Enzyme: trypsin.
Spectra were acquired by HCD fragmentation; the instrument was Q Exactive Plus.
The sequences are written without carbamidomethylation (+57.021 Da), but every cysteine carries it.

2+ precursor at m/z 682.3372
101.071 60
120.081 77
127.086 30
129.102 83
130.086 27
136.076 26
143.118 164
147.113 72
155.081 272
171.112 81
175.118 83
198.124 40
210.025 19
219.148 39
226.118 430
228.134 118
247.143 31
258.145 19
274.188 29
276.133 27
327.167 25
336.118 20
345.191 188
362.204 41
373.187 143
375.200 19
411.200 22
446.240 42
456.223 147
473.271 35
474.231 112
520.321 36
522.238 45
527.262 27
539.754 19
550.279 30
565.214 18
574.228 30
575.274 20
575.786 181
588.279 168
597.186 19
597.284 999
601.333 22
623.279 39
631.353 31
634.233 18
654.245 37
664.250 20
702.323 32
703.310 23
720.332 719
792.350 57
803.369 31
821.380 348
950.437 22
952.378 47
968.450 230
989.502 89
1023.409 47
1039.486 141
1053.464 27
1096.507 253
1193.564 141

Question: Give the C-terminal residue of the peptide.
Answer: Lysine, written K.

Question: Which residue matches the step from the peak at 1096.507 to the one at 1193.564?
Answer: Observed difference: 97.057. Matching residue: proline (P). Residue mass: 97.053.

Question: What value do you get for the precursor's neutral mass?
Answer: The value is 1362.660 Da, the product of (m/z − 1.00728) and 2.

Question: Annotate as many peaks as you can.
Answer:
mz,ion
101.071,imm Q
120.081,imm F
127.086,int(PG-CO)
129.102,y1-H2O
130.086,y1-NH3
143.118,a2
147.113,y1
155.081,int(PG)
171.112,b2
226.118,int(PGA)
258.145,y2-NH3
276.133,int(GAF)
362.204,y3
373.187,int(PGAF)
474.231,int(PGAFT)
522.238,y4
539.754,y10-H2O(2+)
574.228,int(PTCSQ)
588.279,y11-H2O(2+)
597.284,y11(2+)
623.279,y5
702.323,y6-H2O
703.310,y6-NH3
720.332,y6
803.369,y7-H2O
821.380,y7
950.437,y8-H2O
968.450,y8
1039.486,y9
1096.507,y10
1193.564,y11

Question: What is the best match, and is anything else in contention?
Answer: AVPGAFTPTCSQK (confidence 99%)

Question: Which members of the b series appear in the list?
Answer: b2.

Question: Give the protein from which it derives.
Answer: peptidylprolyl isomerase (AXG93_1406s1220, A0A176W0D8), residues 189 to 201.

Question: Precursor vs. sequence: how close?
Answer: From the calculated m/z, 682.3374, an error of -0.2 ppm follows.

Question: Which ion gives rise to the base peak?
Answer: m/z: 597.284 | Ion: y11(2+) | Description: the last 11 residues (PGAFTPTCSQK), charge 2+